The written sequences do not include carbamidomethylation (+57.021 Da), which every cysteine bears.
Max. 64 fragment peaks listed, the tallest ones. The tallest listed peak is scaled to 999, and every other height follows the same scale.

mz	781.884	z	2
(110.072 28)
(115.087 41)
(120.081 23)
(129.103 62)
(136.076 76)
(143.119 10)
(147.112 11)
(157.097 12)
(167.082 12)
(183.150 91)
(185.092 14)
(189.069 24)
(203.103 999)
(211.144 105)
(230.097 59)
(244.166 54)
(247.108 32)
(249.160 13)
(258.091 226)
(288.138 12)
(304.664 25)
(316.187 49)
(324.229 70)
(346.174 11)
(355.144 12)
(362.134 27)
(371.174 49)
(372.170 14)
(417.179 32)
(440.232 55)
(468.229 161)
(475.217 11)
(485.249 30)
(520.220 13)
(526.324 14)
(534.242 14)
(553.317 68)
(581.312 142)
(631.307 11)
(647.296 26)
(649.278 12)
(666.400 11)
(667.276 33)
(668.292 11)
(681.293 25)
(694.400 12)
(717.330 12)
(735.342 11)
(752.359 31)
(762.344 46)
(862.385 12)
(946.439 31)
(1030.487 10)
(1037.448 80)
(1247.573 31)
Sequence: MGVESYLPCPLLPS
Chance of being right: 99%
PTMs: only the fixed ones
Calculated monoisotopic mass: 1561.7520 Da
Matched intensity: 78%
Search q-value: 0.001
Precursor neutral mass: 1561.753 Da
Order taken from the database: M1-G2, S5-Y6, L7-C9, P10-L11, P13-S14
Peak identities:
129.103,int(GV-28)
136.076,immonium Y
157.097,int(GV)
183.150,int(LP-28)
185.092,y2-18
189.069,b2
203.103,y2
211.144,int(LP)
230.097,int(PC-28)
258.091,int(PC)
288.138,b3
316.187,y3
324.229,int(PLL)
355.144,int(PCP)
371.174,int(LPC)
417.179,b4
468.229,int(LPCP)
526.324,y5
534.242,int(YLPC)
581.312,int(PCPLL)
667.276,b6
762.344,b7-18
1037.448,b9
1247.573,b11

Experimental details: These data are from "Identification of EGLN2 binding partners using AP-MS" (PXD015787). Organism: Homo sapiens. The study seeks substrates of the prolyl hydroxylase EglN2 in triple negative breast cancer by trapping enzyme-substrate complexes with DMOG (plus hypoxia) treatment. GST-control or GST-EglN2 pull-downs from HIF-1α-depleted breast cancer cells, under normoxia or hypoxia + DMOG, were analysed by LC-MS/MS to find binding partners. Sample details: material: cell lysate GST pull-down; extract: GST affinity purification, tryptic peptides. Protease: trypsin. The mass spectrometer used was Q Exactive, with HCD as the fragmentation method.